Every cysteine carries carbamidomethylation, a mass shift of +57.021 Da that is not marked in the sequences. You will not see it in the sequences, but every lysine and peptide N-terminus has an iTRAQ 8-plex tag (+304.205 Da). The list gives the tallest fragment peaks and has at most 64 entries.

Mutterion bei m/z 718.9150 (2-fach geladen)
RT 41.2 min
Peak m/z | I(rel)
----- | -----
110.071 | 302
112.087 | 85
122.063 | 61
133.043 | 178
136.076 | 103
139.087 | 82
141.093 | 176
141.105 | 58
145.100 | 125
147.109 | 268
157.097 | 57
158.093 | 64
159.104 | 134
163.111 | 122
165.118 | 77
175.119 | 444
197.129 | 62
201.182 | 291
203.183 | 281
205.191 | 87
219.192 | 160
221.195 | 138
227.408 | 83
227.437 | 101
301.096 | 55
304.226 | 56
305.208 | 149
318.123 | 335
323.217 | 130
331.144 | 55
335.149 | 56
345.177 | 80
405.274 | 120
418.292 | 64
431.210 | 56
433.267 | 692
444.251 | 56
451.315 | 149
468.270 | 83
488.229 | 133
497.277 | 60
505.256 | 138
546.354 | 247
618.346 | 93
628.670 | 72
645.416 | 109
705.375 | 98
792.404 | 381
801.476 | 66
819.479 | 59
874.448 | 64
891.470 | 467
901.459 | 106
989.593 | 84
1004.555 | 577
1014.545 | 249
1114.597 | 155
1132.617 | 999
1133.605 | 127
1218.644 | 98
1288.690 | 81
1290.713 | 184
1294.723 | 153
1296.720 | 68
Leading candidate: QIVSSIGLCR
Probability correct: 99%
Could also be: none
Calculated monoisotopic mass: 1435.8124 Da; Precursor error: +2.1 ppm; Share of listed intensity explained: 44%; Bond coverage: 9 of 9; Precursor neutral mass: 1435.815 Da; Order not shown by the fragments: none
Assignments: 433.27 b1; 1004.56 y9; 891.47 y8; 175.12 y1; 792.40 y7; 318.12 y2-17; 546.35 b2; 133.04 immonium C(cam); 505.26 y4; 488.23 y4-17; 405.27 a1; 645.42 b3; 705.38 y6; 112.09 immonium R-17; 989.59 b7; 345.18 int SSIG; 801.48 b5-18; 874.45 y8-17; 158.09 y1-17; 819.48 b5; 431.21 y3-17; 335.15 y2; 331.14 int GLC

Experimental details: Origin (species): Capra hircus. Sample details: strain: Anhui white goat; material: ovary; itraq mix: prepubertal and pubertal ovaries. Cleavage enzyme: trypsin. Mass spectrometer: Q Exactive HF.